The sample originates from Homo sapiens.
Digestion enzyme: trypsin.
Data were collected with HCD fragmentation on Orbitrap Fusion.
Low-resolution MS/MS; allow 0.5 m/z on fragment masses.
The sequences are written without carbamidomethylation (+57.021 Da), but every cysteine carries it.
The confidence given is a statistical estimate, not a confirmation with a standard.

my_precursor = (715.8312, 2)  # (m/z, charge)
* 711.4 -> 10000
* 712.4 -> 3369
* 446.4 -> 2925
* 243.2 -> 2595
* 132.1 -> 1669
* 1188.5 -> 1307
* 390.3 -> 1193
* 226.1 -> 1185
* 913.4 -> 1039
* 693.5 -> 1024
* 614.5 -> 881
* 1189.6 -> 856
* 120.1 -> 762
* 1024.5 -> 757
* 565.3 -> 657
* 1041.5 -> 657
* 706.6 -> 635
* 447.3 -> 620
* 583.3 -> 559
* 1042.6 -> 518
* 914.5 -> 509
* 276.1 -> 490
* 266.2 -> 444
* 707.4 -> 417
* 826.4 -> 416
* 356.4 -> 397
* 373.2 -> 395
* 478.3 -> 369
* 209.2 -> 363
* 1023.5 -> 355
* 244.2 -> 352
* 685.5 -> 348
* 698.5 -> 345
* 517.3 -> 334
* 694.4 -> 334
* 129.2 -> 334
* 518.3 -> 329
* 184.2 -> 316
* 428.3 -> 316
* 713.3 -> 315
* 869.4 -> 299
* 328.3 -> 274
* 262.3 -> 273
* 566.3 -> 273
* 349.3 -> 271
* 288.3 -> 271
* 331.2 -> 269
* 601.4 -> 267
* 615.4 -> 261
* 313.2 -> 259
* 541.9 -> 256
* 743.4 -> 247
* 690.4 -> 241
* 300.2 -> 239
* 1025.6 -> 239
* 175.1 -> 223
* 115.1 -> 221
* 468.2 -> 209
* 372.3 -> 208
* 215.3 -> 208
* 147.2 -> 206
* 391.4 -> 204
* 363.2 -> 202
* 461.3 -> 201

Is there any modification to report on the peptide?
Negative.

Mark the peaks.
y7 (711.4), y7 isotope (712.4), y4 (446.4), b2 (243.2), y11 (1188.5), b3 (390.3), b2-NH3 (226.1), y9 (913.4), y7-H2O (693.5), y6 (614.5), y11 isotope (1189.6), Imm-F (120.1), y10-NH3 (1024.5), y10 (1041.5), y4 isotope (447.3), y10 isotope (1042.6), b8 (914.5), y8 (826.4), b3-NH3 (373.2), y10-H2O (1023.5), y5 (517.3), y1-H2O (129.2), y4-H2O (428.3), y2 (262.3), y3 (349.3), y3-H2O (331.2), y6 isotope (615.4), y10-NH3 isotope (1025.6), b3-H2O (372.3), a2 (215.3), y1 (147.2), b3 isotope (391.4)

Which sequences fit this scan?
1. NQFQSDPPAPSDK | very strong, 99%